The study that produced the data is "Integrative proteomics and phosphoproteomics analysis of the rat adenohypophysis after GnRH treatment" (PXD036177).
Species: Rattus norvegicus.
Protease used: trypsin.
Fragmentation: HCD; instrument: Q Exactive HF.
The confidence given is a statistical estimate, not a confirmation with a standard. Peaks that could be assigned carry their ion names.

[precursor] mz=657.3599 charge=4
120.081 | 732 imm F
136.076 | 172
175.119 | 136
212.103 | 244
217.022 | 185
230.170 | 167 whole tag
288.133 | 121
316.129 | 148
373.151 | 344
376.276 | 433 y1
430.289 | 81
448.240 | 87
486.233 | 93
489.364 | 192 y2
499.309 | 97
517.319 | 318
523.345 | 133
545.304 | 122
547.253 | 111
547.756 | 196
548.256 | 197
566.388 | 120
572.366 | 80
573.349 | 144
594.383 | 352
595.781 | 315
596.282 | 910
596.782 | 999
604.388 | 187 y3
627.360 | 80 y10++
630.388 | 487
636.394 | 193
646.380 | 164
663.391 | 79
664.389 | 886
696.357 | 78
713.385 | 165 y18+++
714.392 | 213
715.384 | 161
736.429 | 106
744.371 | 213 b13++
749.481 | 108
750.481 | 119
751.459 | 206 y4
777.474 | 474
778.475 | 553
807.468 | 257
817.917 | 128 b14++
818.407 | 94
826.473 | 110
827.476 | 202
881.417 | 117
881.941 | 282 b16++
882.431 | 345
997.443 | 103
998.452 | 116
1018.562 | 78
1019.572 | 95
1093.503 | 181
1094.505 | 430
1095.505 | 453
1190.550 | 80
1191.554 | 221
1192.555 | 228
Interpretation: [TMT6plex]-ATSRPGC[Carbamidomethyl]SVDLGGFAGLFDLK[TMT6plex] - 0.90
Monoisotopic mass: 2625.3991 Da | Precursor mass error: +4.4 ppm | Explained intensity: 18% | Backbone bonds with an ion: 9 of 20 | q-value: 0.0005 | Organism: Rattus norvegicus | Neutral mass: 2625.410 Da | Residues whose order the peaks leave open: A1-S3, R4-L11, A15-G16
Probably co-isolated: [TMT6plex]-SISFIPPDGEFELMR/3 at m/z 656.35, with y1 175.119, b2 430.289, b3 517.319, b4 664.389, b5 777.474, y7 881.417, y9 1093.503, y10 1190.550